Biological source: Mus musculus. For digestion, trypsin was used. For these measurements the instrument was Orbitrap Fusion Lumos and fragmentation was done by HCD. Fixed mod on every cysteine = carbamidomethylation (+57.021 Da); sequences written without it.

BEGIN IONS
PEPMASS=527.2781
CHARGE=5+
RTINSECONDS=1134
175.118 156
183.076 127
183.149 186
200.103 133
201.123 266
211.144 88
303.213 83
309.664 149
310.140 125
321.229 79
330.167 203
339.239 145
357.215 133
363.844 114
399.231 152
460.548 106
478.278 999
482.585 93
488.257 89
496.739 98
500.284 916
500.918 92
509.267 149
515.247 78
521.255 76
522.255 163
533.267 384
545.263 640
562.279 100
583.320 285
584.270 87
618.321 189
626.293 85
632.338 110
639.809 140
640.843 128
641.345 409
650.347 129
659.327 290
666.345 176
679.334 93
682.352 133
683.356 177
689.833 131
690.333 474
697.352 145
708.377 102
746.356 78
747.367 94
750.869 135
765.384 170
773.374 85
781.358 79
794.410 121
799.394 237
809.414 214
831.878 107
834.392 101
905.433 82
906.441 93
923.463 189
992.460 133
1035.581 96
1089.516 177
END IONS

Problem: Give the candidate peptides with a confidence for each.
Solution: KPIPDDQKLPPDAKPSASEGEEKR
Confidence: confident, 99%

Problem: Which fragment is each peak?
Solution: 175.12: y1, 303.21: y2, 618.32: y5, 309.66: y5++, 747.37: y6, 834.39: y7, 905.43: y8, 992.46: y9, 496.74: y9++, 1089.52: y10, 545.26: y10++, 363.84: y10+++, 750.87: y14++, 500.92: y14+++, 799.39: y15++, 533.27: y15+++, 765.38: y21+++, 339.24: b3, 666.35: b6, 794.41: b7, 1035.58: b9, 708.38: b13++, 321.23: b3-H2O, 310.14: int(PPD), 584.27: int(PDDQK), 697.35: int(PDDQKL), 906.44: y8 isotope
Probable co-eluting peptide: TDRPLPENPYHSR (3+), giving 583.32: b5, 659.33: y5, 773.37: y6, 809.41: b7, 923.46: b8